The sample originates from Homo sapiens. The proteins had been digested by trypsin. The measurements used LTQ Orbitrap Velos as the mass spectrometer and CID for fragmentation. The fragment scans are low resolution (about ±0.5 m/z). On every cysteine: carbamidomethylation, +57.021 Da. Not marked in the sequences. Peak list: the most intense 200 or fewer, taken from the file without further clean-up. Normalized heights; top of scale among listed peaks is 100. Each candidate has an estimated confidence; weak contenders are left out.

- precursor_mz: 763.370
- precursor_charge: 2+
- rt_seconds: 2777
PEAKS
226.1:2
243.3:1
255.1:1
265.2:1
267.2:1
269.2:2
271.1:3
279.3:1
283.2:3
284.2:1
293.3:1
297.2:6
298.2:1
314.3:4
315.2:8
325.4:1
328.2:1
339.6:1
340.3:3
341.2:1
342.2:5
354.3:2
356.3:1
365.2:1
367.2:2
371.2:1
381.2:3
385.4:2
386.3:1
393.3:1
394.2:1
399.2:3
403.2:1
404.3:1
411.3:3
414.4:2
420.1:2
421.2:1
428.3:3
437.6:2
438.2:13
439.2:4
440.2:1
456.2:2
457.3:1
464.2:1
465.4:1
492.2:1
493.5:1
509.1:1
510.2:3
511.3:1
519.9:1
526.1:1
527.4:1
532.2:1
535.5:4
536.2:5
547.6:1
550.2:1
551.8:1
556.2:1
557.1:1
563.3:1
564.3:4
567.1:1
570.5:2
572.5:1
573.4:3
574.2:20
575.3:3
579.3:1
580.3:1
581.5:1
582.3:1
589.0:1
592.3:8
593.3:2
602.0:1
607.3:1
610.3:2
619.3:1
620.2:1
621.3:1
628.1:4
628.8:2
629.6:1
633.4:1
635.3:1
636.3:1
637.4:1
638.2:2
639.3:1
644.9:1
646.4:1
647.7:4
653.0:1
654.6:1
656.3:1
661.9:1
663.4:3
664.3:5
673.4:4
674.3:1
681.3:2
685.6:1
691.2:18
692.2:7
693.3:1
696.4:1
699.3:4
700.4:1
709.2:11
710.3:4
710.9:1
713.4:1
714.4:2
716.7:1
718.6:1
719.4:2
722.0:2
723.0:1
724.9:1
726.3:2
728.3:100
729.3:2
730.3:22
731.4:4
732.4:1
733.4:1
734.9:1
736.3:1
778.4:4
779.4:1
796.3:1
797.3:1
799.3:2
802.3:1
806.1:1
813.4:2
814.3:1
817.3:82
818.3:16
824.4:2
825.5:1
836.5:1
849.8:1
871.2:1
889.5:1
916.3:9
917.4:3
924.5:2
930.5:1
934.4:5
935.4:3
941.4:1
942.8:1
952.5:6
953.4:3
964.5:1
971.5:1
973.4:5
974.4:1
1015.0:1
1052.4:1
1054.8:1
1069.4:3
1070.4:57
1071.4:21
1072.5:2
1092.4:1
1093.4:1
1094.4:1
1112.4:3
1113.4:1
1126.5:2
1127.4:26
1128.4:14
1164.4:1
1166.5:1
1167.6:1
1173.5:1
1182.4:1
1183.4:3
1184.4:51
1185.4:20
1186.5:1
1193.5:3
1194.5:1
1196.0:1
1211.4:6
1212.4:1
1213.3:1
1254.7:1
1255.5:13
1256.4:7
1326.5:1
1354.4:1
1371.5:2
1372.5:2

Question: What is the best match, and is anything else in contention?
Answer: AGAAAGGPGVSGVCVCK[Label:13C(6)15N(2)] - 99%

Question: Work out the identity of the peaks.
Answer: y16^2 (728.3) | y7 (817.3) | y10 (1070.4) | y12 (1184.4) | y11 (1127.4) | y6 (730.3) | y10+i (1071.4) | y4 (574.2) | y12+i (1185.4) | b10-18 (691.2) | y7+i (818.3) | y11+i (1128.4) | y13 (1255.5) | b7-18 (438.2) | b10 (709.2) | y8 (916.3) | y2 (315.2) | b10-18+i (692.2) | y13+i (1256.4) | b13 (952.5) | b13-18 (934.4) | y9 (973.4) | b7-18+i (439.2) | b10+i (710.3) | b11-18 (778.4) | y15^2 (699.3) | y6+i (731.4) | b13+i (953.4) | y4+i (575.3) | b6 (399.2) | b6-18 (381.2) | a15 (1183.4) | b13-18+i (935.4) | y8+i (917.4) | b15-18 (1193.5) | b14 (1112.4) | b4 (271.1) | b16 (1371.5) | b7 (456.2) | b9 (610.3) | b16+i (1372.5) | b15-18+i (1194.5) | y9+i (974.4) | b14+i (1113.4) | b11-18+i (779.4) | b7+i (457.3)

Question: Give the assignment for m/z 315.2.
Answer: The peak at m/z 315.2 is assigned to y2, which represents the last 2 residues (CK), charge 1+.

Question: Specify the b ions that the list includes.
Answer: b4, b6, b7, b9, b10, b13, b14 and b16.

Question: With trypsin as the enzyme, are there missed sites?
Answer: None present.